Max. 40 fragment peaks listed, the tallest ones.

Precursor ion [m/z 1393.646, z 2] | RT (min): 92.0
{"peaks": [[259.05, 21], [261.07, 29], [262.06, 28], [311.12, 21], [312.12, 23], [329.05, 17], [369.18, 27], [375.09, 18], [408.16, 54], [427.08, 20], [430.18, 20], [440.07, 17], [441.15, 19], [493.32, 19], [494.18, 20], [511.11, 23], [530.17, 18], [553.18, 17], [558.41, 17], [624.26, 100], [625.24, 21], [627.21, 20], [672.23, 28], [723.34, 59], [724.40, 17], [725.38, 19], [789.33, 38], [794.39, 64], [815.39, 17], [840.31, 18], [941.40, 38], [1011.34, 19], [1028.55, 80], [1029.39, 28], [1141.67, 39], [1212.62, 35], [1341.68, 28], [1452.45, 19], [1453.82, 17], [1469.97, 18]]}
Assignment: GGLM(+15.99)EADVNEEGVQEALSFAVSEFNK
Confidence: very high
Mods: oxidation on M4 | Calculated mass: 2785.2753 Da | Specificity: one end was not made by the enzyme
Labelled peaks:
y2 261.07
b4 375.09
y3 408.16
y5 624.26
y5 M+1 625.24
b7-18 672.23
y6 723.34
y6 M+1 724.40
b8 789.33
y7 794.39
y8 941.40
y9 1028.55
y9 M+1 1029.39
y10 1141.67
y11 1212.62
y12 1341.68

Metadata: Digestion was done with trypsin. Fragmentation used: HCD. The fragment scans are low resolution (about ±0.5 m/z).